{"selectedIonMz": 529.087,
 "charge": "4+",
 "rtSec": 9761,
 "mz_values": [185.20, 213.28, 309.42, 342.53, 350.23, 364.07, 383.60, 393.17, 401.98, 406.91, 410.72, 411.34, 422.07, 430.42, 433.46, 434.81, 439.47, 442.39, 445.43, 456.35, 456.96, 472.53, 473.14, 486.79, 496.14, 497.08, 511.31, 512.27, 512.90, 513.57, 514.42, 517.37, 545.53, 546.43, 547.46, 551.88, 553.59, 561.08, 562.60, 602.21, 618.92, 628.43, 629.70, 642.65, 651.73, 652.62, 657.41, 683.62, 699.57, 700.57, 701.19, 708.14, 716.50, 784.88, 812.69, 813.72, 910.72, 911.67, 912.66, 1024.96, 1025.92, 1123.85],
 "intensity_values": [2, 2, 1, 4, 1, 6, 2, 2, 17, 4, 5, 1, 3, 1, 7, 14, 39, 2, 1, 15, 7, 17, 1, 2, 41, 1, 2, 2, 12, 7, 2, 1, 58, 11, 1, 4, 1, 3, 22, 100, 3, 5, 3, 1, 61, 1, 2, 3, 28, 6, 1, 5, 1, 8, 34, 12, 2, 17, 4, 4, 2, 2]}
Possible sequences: {"[TMT6plex]-LLGN[Deamidated]AIVIVLGHHLGK[TMT6plex]": "leaning"}
Neutral mass: 2112.319 Da
What each peak is: y(9)^2+ at 602.21, y(10)^2+ at 651.73, y(8)^2+ at 545.53, y(12)^3+ or y(7)^2+ at 496.14, y(6)^2+ at 439.47, b(6) at 812.69, b(5) at 699.57, b(9)^2+ at 562.60, y(9)^3+ at 401.98, b(7) at 911.67, y(11)^3+ at 472.53, b(2) at 456.35, y(10)^3+ at 434.81, b(6) 13C at 813.72, b(8)^2+ at 512.90, b(13)^2+ at 784.88, y(2) at 433.46, b(3) at 513.57, b(5) 13C at 700.57, y(8)^3+ at 364.07, y(11)^2+ at 708.14, b(4) at 628.43, b(8) at 1024.96, b(7) 13C at 912.66, y(4)^2+ at 342.53, y(4) at 683.62, b(10)^2+ at 618.92, b(8) 13C at 1025.92, b(3) 13C at 514.42, b(9) at 1123.85

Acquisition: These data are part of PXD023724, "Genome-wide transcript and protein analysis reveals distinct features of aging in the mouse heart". The sample originates from Mus musculus. Conditions of this sample: strain: Diversity Outbred; material: heart; mixed in run: 10 mice of ages 6, 12 and 18 months, both sexes. The digestion used trypsin. Acquisition details: instrument Orbitrap Fusion, fragmentation CID. Fragment tolerance: 0.5 m/z.